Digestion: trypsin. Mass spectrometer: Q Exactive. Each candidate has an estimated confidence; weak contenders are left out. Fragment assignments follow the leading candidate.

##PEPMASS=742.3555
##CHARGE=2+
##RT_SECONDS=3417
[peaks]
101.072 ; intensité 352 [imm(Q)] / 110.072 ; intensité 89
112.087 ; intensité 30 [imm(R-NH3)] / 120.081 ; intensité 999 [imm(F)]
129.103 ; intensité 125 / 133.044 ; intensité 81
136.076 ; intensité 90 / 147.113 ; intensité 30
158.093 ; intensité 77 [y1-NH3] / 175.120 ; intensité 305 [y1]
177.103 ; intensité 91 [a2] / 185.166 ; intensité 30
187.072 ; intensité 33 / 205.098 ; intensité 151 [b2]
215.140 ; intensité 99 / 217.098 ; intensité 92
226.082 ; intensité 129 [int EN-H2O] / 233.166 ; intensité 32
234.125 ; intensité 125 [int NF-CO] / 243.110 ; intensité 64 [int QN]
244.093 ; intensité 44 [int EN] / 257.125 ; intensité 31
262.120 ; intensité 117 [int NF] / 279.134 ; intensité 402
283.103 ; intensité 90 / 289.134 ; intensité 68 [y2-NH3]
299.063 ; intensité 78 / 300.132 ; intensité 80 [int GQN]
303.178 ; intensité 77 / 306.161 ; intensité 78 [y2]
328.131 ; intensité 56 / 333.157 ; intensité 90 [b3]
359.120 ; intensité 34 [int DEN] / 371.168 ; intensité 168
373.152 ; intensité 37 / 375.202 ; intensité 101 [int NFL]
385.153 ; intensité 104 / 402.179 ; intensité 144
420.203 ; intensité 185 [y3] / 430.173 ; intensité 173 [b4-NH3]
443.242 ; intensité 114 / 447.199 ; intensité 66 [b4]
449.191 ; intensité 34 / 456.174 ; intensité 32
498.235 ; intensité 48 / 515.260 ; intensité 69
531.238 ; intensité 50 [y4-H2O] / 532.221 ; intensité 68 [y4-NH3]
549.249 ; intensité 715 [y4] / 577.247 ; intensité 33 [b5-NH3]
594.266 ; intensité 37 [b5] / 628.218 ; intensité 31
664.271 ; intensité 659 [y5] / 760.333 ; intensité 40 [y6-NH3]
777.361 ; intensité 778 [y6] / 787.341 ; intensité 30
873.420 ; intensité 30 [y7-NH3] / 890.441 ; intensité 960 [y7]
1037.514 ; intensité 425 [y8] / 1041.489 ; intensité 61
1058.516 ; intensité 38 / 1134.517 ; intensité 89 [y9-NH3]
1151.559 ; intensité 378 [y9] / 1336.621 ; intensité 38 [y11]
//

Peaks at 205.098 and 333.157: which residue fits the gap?
They sit 128.059 apart, and that matches glutamine (Q) (residue mass 128.059).

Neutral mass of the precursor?
1482.696 Da, obtained as 2 × (m/z − 1.00728).

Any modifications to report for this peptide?
None to report.

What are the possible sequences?
  FGQNFLIDENMR | 99%

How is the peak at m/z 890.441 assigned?
At m/z 890.441: y7, corresponding to the last 7 residues (LIDENMR), charge 1+.

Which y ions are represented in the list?
y1, y2, y3, y4, y5, y6, y7, y8, y9 and y11.